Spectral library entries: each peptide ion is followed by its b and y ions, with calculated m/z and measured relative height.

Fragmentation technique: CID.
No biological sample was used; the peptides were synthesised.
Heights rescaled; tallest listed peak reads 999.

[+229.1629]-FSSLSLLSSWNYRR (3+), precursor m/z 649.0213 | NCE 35
247.645	14	y3^2
304.667	14	y4^2
331.220	29	y2
377.239	143	b1
397.706	86	y5^2
441.222	86	y6^2
464.271	128	b2
484.738	86	y7^2
494.283	57	y3
541.281	157	y8^2
551.303	214	b3
597.823	100	y9^2
608.326	114	y4
641.339	43	y10^2
664.387	243	b4
697.881	71	y11^2
741.397	171	y12^2
751.419	742	b5
784.913	542	y13^2
794.406	200	y5
864.503	999	b6
881.438	71	y6
885.972	714	b13^2
968.470	86	y7
977.587	143	b7
1064.619	214	b8
1081.554	43	y8
1151.651	29	b9
1451.773	14	b11

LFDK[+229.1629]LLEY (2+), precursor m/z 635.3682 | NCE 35
261.160	10	b2
311.124	60	y2
376.187	50	b3
424.208	80	y3
480.310	130	b6^2
505.292	10	y6^2
537.292	20	y4
544.831	999	b7^2
578.826	190	y7^2
733.445	70	b4
846.529	140	b5
894.550	20	y5
959.613	390	b6
1009.577	50	y6
1088.655	20	b7

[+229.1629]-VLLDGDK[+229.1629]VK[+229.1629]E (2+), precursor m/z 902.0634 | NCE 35
329.239	156	b1
442.323	198	b2
505.318	135	y2
555.407	104	b3
567.350	905	y6^2
600.374	31	b7^2
604.387	83	y3
624.864	73	y7^2
649.908	21	b8^2
670.434	968	b4
681.406	31	y8^2
727.455	52	b5
737.948	229	y9^2
828.537	500	b9^2
842.482	656	b6
961.645	728	y4
1076.672	31	y5
1133.693	999	y6
1199.740	62	b7
1248.720	260	y7
1298.808	104	b8
1361.804	166	y8
1474.888	166	y9

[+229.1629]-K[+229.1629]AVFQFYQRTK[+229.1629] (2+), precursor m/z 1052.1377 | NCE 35
376.276	185	y1
477.323	152	y2
516.834	22	b5^2
587.428	847	b1
590.368	54	b6^2
633.424	152	y3
658.465	586	b2
671.900	65	b7^2
673.875	43	y8^2
723.409	22	y9^2
735.929	141	b8^2
757.534	554	b3
758.927	163	y10^2
761.483	174	y4
813.980	467	b9^2
864.503	348	b10^2
904.602	282	b4
924.546	337	y5
1032.661	467	b5
1071.615	358	y6
1179.729	304	b6
1199.673	391	y7
1342.792	228	b7
1346.742	825	y8
1445.810	510	y9
1470.851	217	b8
1516.847	999	y10
1626.952	76	b9
1728.000	152	b10

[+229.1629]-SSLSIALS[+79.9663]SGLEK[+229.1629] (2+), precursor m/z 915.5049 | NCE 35
317.202	56	b1
376.276	999	y1
404.234	79	b2
465.231	22	y6^2
505.318	146	y2
517.318	180	b3
521.773	22	y7^2
557.291	45	y8^2
604.350	303	b4
613.833	22	y9^2
618.402	79	y3
657.349	56	y10^2
675.424	180	y4
713.891	90	y11^2
717.434	404	b5
757.407	168	y12^2
762.456	494	y5
788.472	561	b6
901.556	572	b7
929.454	90	y6
1042.538	67	y7
1068.554	45	b8
1113.575	180	y8
1155.586	22	b9
1212.607	34	b10
1226.660	123	y9
1313.692	67	y10
1325.692	34	b11
1426.776	34	y11
1454.734	157	b12
1513.808	22	y12

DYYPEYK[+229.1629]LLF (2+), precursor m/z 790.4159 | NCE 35
279.098	50	b2
392.254	10	y3
442.161	40	b3
569.839	310	y7^2
594.792	20	b7^2
651.334	250	b8^2
668.256	20	b5
707.876	999	b9^2
749.512	50	y4
831.320	20	b6
912.576	40	y5
1041.618	10	y6
1138.671	190	y7
1188.578	40	b7
1301.734	40	y8

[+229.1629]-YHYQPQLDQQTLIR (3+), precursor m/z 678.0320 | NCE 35
251.671	12	y4^2
288.203	24	y2
347.182	24	b3^2
393.234	37	b1
401.287	24	y3
411.211	329	b4^2
459.737	12	b5^2
502.335	73	y4
523.766	134	b6^2
530.292	171	b2
557.814	12	y9^2
580.309	85	b7^2
606.341	999	y10^2
630.393	49	y5
637.822	73	b8^2
693.356	146	b3
701.851	37	b9^2
758.452	110	y6
765.881	37	b10^2
816.404	24	b11^2
820.431	37	y13^2
821.414	658	b4
872.946	37	b12^2
873.479	207	y7
929.488	85	b13^2
986.563	146	y8
1114.621	12	y9
1211.674	171	y10

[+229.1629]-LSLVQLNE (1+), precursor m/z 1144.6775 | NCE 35
343.254	40	b1
430.286	160	b2
543.370	390	b3
642.439	619	b4
770.497	999	b5
802.430	10	y7
883.581	849	b6
997.624	599	b7

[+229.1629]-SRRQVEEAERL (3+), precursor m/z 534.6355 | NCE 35
288.203	200	y2
315.206	100	b3^2
473.303	100	b2
487.251	200	y8^2
488.283	200	y4
493.291	300	b6^2
557.812	200	b7^2
565.302	300	y9^2
593.331	100	b8^2
617.325	200	y5
643.352	100	y10^2
657.852	999	b9^2